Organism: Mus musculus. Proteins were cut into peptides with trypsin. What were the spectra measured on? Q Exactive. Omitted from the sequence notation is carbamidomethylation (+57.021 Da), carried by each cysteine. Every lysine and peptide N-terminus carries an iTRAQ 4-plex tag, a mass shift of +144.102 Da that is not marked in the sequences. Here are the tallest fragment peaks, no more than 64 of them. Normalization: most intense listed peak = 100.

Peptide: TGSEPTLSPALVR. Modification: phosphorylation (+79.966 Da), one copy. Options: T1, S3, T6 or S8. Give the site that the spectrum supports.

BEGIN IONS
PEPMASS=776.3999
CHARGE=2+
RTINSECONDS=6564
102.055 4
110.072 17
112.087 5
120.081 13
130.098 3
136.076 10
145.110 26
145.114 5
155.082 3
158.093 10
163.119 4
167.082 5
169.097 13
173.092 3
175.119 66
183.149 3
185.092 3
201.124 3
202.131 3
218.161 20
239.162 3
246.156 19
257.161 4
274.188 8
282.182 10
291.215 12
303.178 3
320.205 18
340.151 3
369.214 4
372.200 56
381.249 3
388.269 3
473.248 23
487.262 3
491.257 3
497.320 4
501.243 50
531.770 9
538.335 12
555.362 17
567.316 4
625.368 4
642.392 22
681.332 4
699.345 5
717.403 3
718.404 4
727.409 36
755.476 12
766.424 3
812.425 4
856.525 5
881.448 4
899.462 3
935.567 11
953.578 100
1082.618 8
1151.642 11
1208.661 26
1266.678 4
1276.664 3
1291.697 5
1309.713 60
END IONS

There is a fit between b(1) at 246.156 and b(2) at 303.178 and S3, and none between b(1) at 246.156 and b(2) at 303.178 and T1. Supporting ion data: y(8) at 856.525, y(9) at 953.578 and y(10) at 1082.618. Fit: S3, not T6. With the modification on S3 there is a fit to y(6) at 642.392, y(7) at 755.476 and y(9) at 953.578; with it on S8 there is not. The modification lies on S3, hence TGS(ph)EPTLSPALVR.

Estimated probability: 0.99
Peaks accounted for: 102.06 -> Imm-E, 112.09 -> Imm-R-NH3, 145.11 -> whole tag, 158.09 -> y(1)-NH3, 167.08 -> internal-SP-H2O, 169.10 -> internal-PA, 175.12 -> y(1), 185.09 -> internal-SP, 201.12 -> internal-LS, 218.16 -> a(1), 246.16 -> b(1), 257.16 -> y(2)-NH3, 274.19 -> y(2), 282.18 -> internal-PAL, 303.18 -> b(2), 369.21 -> internal-LSPA, 372.20 -> b(3)-H3PO4, 381.25 -> internal-PALV, 501.24 -> b(4)-H3PO4, 538.34 -> y(5)-NH3, 555.36 -> y(5), 567.32 -> internal-PTLSPA, 625.37 -> y(6)-NH3, 642.39 -> y(6), 699.35 -> b(6)-H3PO4, 727.41 -> precursor-H3PO4++, 755.48 -> y(7), 812.43 -> b(7)-H3PO4, 856.53 -> y(8), 899.46 -> b(8)-H3PO4, 935.57 -> y(9)-H2O, 953.58 -> y(9), 1082.62 -> y(10), 1151.64 -> y(11)-H3PO4, 1208.66 -> y(12)-H3PO4